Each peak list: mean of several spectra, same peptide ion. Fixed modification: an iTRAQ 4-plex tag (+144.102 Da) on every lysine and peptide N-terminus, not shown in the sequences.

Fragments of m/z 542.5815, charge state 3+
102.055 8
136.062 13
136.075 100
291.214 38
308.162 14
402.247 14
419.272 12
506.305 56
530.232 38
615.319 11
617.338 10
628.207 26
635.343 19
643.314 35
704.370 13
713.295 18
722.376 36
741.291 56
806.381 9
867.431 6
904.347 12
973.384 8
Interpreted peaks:
291.214 → y1 +K
419.272 → y2 +Q
506.305 → y3 +S
635.343 → y4 +E
722.376 → y5 +S
628.207 → b4
741.291 → b5 +I
904.347 → b6 +Y
402.247 → y2-17
617.338 → y4-18
704.370 → y5-18
867.431 → y6-18
530.232 → b4-98
643.314 → b5-98
806.381 → b6-98
973.384 → b7-18
713.295 → a5
102.055 → imm E
136.075 → imm Y
Matches:
* SNS[Phospho]DIYSESQK | 50%
* S[Phospho]NSDIYSESQK | 45%
The doubt is over which residue is modified.
Source protein: Glideosome-associated protein 45 (GAP45, Q8I5I8) | Location: 101-111 | Taxon: Plasmodium falciparum

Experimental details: Sampled organism(s): Plasmodium falciparum. Acquired with HCD fragmentation.